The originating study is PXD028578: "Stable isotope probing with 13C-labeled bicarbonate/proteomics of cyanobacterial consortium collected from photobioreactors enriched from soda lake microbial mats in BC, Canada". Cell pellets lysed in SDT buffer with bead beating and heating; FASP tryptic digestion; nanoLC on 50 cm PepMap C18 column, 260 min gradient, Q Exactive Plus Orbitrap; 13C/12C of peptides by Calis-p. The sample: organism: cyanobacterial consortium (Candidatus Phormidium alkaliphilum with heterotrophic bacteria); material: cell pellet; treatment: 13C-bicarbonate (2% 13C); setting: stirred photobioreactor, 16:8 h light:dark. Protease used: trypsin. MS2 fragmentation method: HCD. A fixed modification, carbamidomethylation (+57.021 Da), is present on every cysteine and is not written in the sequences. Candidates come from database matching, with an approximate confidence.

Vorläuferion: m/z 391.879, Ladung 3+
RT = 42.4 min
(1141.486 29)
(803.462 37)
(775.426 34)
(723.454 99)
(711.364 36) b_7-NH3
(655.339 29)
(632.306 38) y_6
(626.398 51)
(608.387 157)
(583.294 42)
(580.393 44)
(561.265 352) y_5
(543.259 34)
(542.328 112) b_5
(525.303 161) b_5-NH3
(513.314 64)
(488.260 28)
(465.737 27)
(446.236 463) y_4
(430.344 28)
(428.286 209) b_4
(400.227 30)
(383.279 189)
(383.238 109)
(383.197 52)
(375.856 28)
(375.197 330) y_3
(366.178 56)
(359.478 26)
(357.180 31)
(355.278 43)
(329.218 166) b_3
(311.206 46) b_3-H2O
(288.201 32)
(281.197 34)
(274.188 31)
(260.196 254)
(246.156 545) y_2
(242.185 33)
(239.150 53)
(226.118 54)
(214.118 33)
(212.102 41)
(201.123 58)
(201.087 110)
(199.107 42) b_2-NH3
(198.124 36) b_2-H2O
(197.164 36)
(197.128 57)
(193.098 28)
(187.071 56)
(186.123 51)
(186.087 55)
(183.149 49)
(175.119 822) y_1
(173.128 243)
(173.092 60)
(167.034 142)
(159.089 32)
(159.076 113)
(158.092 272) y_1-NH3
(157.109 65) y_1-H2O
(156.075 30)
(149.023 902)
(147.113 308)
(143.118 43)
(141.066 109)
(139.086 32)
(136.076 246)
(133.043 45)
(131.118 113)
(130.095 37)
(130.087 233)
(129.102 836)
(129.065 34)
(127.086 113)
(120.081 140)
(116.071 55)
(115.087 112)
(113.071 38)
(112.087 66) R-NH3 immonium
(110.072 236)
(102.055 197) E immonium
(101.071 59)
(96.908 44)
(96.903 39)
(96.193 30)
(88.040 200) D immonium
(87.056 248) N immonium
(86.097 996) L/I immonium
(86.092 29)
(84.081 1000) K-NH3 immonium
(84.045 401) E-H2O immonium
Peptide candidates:
  KSIVNADAEAR (99%)
Mods: none | Chemical formula: C48H84N16O18 | Theoretical neutral mass: 1172.6149 Da | Bonds covered: 8 of 10 | Measured neutral mass: 1172.615 Da | Residues the ladder does not order: K1-I3